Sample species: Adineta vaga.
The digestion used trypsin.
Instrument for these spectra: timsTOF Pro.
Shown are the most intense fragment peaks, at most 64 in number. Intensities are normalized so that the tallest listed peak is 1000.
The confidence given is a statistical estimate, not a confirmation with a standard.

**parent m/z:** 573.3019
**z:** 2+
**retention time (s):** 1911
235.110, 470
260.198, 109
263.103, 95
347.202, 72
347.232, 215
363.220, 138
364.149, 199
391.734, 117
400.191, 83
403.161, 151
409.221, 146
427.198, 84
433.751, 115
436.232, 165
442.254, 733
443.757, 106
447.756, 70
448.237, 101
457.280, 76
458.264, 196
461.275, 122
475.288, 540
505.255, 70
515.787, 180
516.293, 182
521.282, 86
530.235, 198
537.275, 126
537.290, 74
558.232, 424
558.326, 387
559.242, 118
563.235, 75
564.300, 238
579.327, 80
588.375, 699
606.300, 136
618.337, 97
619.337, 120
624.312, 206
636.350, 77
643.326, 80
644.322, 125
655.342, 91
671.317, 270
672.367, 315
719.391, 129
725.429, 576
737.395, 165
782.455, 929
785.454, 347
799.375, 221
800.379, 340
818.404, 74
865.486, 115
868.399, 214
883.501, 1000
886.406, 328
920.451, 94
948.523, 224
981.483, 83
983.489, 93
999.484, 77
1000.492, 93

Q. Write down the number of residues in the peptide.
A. 10 residues.

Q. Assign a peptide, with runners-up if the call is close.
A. DFTGHIQSLK, probability 99%

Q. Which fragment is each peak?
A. 883.501: y8, 782.455: y7, 442.254: y8 2+, 588.375: y5, 725.429: y6, 475.288: y4, 235.110: a2, 558.232: b5, 886.406: b8, 671.317: b6, 564.300: prec-H2O 2+, 799.375: b7, 347.232: y3, 868.399: b8-H2O, 364.149: b3, 530.235: a5, 458.264: y4-NH3, 516.293: y9 2+ M+1, 515.787: y9 2+, 436.232: int GHIQ, 403.161: b4-H2O, 409.221: int TGHI, 363.220: y6 2+, 391.734: y7 2+, 865.486: y8-H2O, 260.198: y2, 263.103: b2, 1000.492: b9 M+1, 400.191: b7 2+, 981.483: b9-H2O, 999.484: b9, 457.280: y4-H2O